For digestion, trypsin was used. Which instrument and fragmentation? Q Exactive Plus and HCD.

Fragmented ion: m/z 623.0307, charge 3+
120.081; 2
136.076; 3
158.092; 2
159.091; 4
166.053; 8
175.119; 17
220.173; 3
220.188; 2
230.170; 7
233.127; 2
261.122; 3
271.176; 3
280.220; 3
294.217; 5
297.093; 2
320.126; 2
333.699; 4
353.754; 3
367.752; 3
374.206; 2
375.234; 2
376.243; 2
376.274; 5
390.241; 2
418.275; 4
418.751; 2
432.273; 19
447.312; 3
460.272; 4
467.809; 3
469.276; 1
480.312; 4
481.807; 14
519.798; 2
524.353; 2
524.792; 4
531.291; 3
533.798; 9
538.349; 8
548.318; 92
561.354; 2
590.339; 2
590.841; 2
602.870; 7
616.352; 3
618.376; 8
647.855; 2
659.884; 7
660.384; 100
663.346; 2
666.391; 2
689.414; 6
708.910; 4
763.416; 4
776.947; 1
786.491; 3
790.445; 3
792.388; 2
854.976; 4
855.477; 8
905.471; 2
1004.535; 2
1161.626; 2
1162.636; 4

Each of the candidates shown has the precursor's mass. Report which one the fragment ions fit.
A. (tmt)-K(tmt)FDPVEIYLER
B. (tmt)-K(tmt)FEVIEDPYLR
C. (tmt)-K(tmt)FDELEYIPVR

Selected: B, (tmt)-K(tmt)FEVIEDPYLR. Looking at matched b and y ions, we get 3 for A, 15 for B and 3 for C.

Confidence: 99%
Annotation: 120.081 -> immonium F, 136.076 -> immonium Y, 158.092 -> y1-NH3, 175.119 -> y1, 230.170 -> whole tag, 233.127 -> internal-PY-CO, 261.122 -> internal-PY, 271.176 -> y2-NH3, 294.217 -> b1++, 367.752 -> b2++, 374.206 -> internal-PYL, 432.273 -> b3++, 481.807 -> b4++, 531.291 -> y4-NH3, 538.349 -> b5++, 548.318 -> y4, 602.870 -> b6++, 660.384 -> b7++, 663.346 -> y5, 708.910 -> b8++, 790.445 -> b9++, 792.388 -> y6, 905.471 -> y7, 1004.535 -> y8
Looks chimeric with: (tmt)-IHWLGTELAGNAK(tmt), charge 3, m/z 623.37; its peaks: 376.274 -> y1, 447.312 -> y2, 480.312 -> b2, 561.354 -> y3, 618.376 -> y4, 666.391 -> b3, 689.414 -> y5